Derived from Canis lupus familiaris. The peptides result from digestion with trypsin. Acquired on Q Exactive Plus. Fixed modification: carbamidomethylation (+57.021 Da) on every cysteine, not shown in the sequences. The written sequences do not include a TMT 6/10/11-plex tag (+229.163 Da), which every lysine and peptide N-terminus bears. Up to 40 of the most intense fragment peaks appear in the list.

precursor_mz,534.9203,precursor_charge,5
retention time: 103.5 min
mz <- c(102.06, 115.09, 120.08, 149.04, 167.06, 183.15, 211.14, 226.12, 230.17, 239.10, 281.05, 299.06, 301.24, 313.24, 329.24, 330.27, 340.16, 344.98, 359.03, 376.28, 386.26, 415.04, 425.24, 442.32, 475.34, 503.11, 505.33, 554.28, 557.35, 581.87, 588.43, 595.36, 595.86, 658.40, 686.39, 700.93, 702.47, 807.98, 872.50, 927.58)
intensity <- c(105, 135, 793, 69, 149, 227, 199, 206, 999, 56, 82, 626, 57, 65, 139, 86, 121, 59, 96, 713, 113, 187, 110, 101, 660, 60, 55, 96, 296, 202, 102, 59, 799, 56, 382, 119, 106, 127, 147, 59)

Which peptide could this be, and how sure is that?
VLDEFKPLVDEPQNLVK [99%]

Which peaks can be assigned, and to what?
intact tag 230.17, b6^2 595.86, immonium F 120.08, y1 376.28, y2 475.34, b4 686.39, b3 557.35, int PL-CO 183.15, int PQ 226.12, int PL 211.14, b11^2 872.50, b1 329.24, b10^2 807.98, int PQN 340.16, b8^2 700.93, int PLVD 425.24, y4 702.47, immonium E 102.06, y3 588.43, b2 442.32, int PLVDE 554.28, y6 927.58, a1 301.24, a4 658.40, int FK 505.33